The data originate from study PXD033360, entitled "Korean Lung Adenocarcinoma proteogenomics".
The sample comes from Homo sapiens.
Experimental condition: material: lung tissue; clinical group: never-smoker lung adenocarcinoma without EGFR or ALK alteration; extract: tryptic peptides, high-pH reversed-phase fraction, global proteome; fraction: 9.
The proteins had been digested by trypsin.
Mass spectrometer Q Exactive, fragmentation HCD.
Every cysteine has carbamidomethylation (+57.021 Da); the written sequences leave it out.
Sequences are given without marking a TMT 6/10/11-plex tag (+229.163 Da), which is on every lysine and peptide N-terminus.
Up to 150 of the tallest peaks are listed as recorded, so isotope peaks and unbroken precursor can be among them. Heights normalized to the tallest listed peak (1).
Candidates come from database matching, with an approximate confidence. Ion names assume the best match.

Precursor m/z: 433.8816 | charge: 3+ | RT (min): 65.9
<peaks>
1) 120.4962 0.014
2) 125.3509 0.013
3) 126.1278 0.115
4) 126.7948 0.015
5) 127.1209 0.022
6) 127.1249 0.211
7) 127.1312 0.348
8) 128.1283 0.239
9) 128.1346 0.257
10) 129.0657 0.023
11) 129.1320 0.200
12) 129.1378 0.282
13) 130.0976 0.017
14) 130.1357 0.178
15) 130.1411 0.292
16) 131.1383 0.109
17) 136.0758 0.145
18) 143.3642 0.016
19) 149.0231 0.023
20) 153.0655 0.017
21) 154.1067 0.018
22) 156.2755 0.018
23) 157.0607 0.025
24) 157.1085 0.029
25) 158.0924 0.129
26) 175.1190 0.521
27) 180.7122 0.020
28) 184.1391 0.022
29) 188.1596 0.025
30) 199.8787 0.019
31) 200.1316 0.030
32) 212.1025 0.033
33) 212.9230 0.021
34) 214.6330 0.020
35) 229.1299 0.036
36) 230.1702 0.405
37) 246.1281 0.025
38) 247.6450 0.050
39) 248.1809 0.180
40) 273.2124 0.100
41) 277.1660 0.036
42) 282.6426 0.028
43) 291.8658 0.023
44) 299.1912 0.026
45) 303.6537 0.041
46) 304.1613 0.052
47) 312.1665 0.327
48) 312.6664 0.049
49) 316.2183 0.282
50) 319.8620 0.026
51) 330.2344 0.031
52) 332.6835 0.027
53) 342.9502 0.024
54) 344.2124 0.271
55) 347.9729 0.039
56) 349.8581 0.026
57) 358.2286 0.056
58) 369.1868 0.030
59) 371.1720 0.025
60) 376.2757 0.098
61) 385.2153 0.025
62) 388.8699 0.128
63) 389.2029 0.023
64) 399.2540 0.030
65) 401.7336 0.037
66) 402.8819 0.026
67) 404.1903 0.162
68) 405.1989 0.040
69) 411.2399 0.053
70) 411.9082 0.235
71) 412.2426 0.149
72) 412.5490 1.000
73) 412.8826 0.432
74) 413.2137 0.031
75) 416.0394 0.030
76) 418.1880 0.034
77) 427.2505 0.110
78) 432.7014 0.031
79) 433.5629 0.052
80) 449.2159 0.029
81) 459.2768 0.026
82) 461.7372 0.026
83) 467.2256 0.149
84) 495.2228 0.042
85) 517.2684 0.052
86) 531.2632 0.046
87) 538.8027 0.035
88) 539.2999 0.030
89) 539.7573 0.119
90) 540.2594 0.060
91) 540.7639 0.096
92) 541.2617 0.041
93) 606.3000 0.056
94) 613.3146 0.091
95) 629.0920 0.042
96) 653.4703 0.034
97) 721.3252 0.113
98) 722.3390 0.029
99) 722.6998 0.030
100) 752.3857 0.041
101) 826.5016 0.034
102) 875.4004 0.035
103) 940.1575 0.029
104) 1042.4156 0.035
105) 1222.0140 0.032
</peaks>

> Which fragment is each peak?
175.1190 is y1; 304.1613 is y2; 467.2256 is y3; 312.1665 is y4++; 405.1989 is y6++; 344.2124 is b1; 157.1085 is y1-H2O; 158.0924 is y1-NH3; 449.2159 is y3-H2O; 606.3000 is y4-NH3; 303.6537 is y4-NH3++; 721.3252 is y5-NH3; 427.2505 is b2-CH4SO; 613.3146 is b4-CH4SO; 316.2183 is a1; 412.5490 is precursor-CH4SO+++; 136.0758 is Imm-Y; 230.1702 is cleaved tag; 126.1278 is reporter; 127.1209 is reporter; 127.1249 is reporter; 127.1312 is reporter; 128.1283 is reporter; 128.1346 is reporter; 129.1320 is reporter; 129.1378 is reporter; 130.1357 is reporter; 130.1411 is reporter; 131.1383 is reporter; 312.6664 is y4++ M+1; 412.8826 is precursor-CH4SO+++ M+1; 413.2137 is precursor-CH4SO+++ M+2

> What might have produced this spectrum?
NM(+15.99)ADRYER
How sure: 0.99

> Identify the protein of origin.
CTP synthase 2 (CTPS2, Q9NRF8), residues 287 to 294.